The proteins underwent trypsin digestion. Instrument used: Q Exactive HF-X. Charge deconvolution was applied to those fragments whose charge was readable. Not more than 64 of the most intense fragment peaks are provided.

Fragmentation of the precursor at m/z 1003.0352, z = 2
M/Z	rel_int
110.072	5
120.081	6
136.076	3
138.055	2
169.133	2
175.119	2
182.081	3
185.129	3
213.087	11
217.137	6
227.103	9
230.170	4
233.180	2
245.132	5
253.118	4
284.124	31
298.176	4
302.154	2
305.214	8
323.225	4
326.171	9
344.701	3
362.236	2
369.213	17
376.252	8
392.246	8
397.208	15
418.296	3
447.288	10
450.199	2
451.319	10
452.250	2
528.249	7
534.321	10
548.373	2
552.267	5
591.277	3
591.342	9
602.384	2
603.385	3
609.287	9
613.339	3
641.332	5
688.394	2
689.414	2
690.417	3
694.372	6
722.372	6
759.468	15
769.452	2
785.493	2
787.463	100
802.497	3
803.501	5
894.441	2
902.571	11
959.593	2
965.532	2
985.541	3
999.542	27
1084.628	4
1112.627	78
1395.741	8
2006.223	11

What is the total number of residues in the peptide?
Length: 17 residues.

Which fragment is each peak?
ion	m/z
y1	182.081
y2	253.118
b1	376.252
b2	447.288
b3	534.321
b4	591.342
b5	688.394
b6	787.463
b8	999.542
b9	1112.627
b12	1395.741
b6-18	769.452
a6	759.468
a9	1084.628
int(LA)	185.129
int(PD)	213.087
int(IM-28)	217.137
int(PE)	227.103
int(IM)	245.132
int(PEG)	284.124
int(GIM)	302.154
int(PDL)	326.171
int(LPEG)	397.208
int(PEGIM)	528.249
int(PDLPE)	552.267
int(PDLPEG)	609.287
int(PEGIML)	641.332
Imm-Y	136.076
tag ion	305.214

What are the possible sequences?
{"[+304.2071]-AASGPVPDLPEGIMLAY": 0.99}

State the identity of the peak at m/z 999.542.
m/z 999.542 is due to b8, that is, the first 8 residues (AASGPVPD), charge 1+.

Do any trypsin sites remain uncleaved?
The peptide contains none.